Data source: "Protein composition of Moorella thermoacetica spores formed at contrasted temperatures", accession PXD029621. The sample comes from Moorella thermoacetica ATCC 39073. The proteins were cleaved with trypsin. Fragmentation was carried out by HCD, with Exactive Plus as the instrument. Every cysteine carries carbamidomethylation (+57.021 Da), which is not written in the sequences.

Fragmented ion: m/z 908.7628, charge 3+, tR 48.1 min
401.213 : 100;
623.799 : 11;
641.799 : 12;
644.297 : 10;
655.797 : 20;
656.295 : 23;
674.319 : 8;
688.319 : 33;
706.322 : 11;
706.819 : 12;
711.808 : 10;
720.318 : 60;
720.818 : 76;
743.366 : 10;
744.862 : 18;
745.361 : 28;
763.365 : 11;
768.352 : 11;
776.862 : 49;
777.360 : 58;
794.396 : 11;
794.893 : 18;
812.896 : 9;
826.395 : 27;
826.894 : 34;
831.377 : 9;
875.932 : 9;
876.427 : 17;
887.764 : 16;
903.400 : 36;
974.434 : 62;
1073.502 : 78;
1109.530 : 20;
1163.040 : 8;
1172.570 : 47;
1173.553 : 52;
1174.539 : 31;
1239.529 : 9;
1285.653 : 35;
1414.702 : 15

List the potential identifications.
  AM[Oxidation]NDRINNLDHELVVACVQDPER | 99%

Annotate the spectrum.
401.213	y3
644.297	y5
655.797	b11^2
656.295	b11^2 isotope
711.808	b12-NH3^2
720.318	b12^2
720.818	b12^2 isotope
743.366	y6
768.352	b13-NH3^2
776.862	b13^2
777.360	b13^2 isotope
826.395	b14^2
826.894	b14^2 isotope
831.377	b7
875.932	b15^2
876.427	b15^2 isotope
903.400	y7
974.434	y8
1073.502	y9
1109.530	b10-CH4SO
1172.570	y10
1285.653	y11
1414.702	y12

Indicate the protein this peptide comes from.
Xylose isomerase (Moth_2026, Q2RGW7), residues 330 to 352.